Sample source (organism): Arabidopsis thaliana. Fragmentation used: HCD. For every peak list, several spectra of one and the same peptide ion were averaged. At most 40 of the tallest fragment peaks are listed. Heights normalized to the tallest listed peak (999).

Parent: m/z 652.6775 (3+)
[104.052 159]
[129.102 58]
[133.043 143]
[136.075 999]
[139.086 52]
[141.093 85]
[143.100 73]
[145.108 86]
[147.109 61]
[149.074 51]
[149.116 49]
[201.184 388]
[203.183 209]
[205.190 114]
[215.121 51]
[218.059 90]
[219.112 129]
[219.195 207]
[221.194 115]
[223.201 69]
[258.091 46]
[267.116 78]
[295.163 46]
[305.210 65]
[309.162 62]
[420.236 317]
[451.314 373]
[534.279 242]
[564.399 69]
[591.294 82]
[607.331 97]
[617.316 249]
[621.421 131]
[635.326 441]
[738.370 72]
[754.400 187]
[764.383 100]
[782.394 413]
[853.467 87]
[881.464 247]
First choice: [+304.2054]-DNTFVYMC[+57.0215]GLK[+304.2054]
Reliability: 99%
Modified residues: an iTRAQ 8-plex tag on the N-terminus, carbamidomethylation on C8 and an iTRAQ 8-plex tag on K11; Chemical formula: C73[13C]14H138N20[15N]2O24S2; Theoretical neutral mass: 1955.0106 Da; Intensity explained: 67%; Stretches of unproven order: Y6-C8
Ion assignments: immonium M = 104.052, immonium C(cam) = 133.043, immonium Y = 136.075, int(C[+57.0215]G) = 218.059, tag ion = 305.210, b1 = 420.236, y1 = 451.314, b2 = 534.279, y2 = 564.399, a3 = 607.331, b3-18 = 617.316, y3 = 621.421, b3 = 635.326, a4 = 754.400, b4-18 = 764.383, b4 = 782.394, a5 = 853.467, b5 = 881.464